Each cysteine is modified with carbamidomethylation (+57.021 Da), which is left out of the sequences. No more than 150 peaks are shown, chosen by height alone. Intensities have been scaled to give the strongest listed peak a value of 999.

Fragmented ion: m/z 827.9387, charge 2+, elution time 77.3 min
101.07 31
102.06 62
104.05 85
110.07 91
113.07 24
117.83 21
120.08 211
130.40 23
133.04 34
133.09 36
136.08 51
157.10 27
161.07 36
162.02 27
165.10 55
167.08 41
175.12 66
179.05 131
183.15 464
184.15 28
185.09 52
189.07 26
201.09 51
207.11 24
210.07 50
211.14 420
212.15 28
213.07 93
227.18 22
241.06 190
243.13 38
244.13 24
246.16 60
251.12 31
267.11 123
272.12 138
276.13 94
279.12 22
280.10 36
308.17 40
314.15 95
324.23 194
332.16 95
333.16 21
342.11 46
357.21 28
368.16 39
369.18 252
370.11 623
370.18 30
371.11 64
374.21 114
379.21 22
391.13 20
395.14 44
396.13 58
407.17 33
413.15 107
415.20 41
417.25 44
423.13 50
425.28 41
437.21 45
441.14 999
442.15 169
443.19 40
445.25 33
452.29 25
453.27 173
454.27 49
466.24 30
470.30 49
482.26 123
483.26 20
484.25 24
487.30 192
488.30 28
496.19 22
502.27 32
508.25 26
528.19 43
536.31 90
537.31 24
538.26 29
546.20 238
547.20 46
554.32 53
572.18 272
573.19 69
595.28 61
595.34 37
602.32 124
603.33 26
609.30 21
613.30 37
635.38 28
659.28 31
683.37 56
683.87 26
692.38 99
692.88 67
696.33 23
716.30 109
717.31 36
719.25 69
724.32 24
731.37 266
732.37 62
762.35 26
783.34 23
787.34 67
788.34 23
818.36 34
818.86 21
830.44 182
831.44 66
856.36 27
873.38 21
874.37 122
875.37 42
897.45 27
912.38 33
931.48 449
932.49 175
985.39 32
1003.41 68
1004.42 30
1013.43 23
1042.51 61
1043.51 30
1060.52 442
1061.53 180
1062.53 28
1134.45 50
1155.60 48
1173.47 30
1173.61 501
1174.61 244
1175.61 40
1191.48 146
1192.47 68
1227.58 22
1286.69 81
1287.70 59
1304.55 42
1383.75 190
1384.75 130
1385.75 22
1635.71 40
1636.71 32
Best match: [+43.0058]-DIPILETVEDIQAR [likely]
Ions assigned:
y10	1173.61
y8	931.48
y9	1060.52
y6	731.37
b3	369.18
y10 isotope	1174.61
IPI internal	324.23
y4	487.30
y12	1383.75
y7	830.44
y9 isotope	1061.53
y8 isotope	932.49
PILE internal	453.27
b2	272.12
y12 isotope	1384.75
y5	602.32
b4	482.26
y3	374.21
y12++	692.38
y11	1286.69
y12++ isotope	692.88
y1	175.12
y7 isotope	831.44
imm E	102.06
y6 isotope	732.37
y9-H2O	1042.51
y2	246.16
y11 isotope	1287.70
y12-H2O++	683.37
PILET internal	554.32
PILE internal isotope	454.27
y10-H2O	1155.60
y10 2nd isotope	1175.61
b5	595.34
imm Q	101.07
y9-H2O isotope	1043.51
b3 isotope	370.18
y8++	466.24
y9 2nd isotope	1062.53
y4 isotope	488.30
y5 isotope	603.33
y12-H2O++ isotope	683.87
a2	244.13
y12 2nd isotope	1385.75
b4 isotope	483.26

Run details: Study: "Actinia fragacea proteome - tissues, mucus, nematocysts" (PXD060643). Biological source: Actinia fragacea. Recorded for this sample: extract: SDT buffer protein extract, trypsin digest. Proteolytic enzyme: trypsin. The spectra come from Q Exactive HF, and fragmentation was by HCD.